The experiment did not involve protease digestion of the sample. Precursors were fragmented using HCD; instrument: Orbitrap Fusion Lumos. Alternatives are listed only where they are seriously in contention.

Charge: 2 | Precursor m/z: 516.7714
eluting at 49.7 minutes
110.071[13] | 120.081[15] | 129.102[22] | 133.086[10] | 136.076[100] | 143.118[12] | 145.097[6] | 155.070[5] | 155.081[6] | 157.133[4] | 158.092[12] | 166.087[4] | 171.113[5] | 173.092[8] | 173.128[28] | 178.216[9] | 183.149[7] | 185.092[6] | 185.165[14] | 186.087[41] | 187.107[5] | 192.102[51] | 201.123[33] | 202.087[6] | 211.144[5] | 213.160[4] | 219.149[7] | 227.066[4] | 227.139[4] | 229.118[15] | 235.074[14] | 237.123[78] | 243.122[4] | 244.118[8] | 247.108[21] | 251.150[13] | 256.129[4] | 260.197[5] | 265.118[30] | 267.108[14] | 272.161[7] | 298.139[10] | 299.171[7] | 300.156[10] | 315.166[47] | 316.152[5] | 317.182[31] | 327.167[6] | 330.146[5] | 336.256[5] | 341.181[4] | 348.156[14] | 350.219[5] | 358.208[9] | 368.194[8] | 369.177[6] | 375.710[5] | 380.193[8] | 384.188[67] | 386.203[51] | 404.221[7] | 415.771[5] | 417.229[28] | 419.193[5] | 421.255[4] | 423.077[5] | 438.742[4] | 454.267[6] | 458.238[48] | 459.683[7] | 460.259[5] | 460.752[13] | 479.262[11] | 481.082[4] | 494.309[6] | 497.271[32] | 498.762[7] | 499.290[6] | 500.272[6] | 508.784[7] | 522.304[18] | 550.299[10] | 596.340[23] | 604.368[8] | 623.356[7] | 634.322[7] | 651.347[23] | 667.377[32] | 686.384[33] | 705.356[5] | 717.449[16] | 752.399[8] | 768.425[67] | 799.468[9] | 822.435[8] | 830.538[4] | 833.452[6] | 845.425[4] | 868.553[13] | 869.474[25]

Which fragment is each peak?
{"y3 +HEV": 384.188, "y4 +I": 497.271, "y5 +V": 596.340, "y6 +A": 667.377, "y7 +T": 768.425, "y8 +T": 869.474, "b2 +YT": 265.118, "y2-H2O": 229.118, "y4-H2O": 479.262, "y7-H2O^2": 375.710, "b2-H2O": 247.108, "b3-H2O": 348.156, "b4-H2O": 419.193, "a2": 237.123, "int. TAV": 272.161, "int. VIH": 350.219, "int. IHE": 380.193, "int. AVIH": 421.255, "imm H": 110.071, "imm Y": 136.076}

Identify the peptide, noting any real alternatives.
YTTAVIHEV [99%]